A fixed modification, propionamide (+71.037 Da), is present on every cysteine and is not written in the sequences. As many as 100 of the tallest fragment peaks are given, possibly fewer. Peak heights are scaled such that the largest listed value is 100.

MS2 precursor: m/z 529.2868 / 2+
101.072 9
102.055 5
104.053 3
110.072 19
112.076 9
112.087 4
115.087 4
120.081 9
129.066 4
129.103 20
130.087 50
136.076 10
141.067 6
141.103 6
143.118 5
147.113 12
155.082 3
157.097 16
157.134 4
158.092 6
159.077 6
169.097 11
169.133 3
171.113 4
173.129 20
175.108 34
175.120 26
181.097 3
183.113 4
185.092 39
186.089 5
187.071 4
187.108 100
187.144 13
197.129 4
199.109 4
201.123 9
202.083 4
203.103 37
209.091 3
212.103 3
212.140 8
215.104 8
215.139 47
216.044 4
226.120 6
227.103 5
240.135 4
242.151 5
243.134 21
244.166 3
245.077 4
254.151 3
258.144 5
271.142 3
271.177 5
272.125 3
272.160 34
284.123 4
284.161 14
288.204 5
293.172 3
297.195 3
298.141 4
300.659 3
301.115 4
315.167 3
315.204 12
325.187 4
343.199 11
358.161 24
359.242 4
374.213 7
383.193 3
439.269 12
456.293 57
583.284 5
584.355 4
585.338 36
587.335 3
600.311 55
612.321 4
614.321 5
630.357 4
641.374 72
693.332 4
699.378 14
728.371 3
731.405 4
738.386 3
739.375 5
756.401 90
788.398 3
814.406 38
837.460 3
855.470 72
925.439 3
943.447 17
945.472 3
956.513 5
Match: TTVDGQPALR - firm, 99%
Error: +2.5 ppm; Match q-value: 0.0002; Measured neutral mass: 1056.559 Da
Fragment ions:
756.401: y7
855.470: y8
641.374: y6
456.293: y4
185.092: b2-H2O
203.103: b2
175.108: a2
175.120: y1
284.161: b3-H2O
439.269: y4-NH3
101.072: imm(Q)
158.092: y1-NH3
288.204: y2
271.177: y2-NH3
739.375: y7-NH3
956.513: y9
359.242: y3
112.087: imm(R-NH3)
301.115: int(DGQ)
584.355: y5
738.386: y7-H2O
272.125: int(VDG)
837.460: y8-H2O
Looks chimeric with: IEDVPEAQR (2+), giving b2 243.134, b3 358.161, y3 374.213, y5 600.311, y6 699.378, y7 814.406, y8 943.447

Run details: Proteins were subjected to digestion with trypsin. Measurements were performed with Q Exactive as the instrument.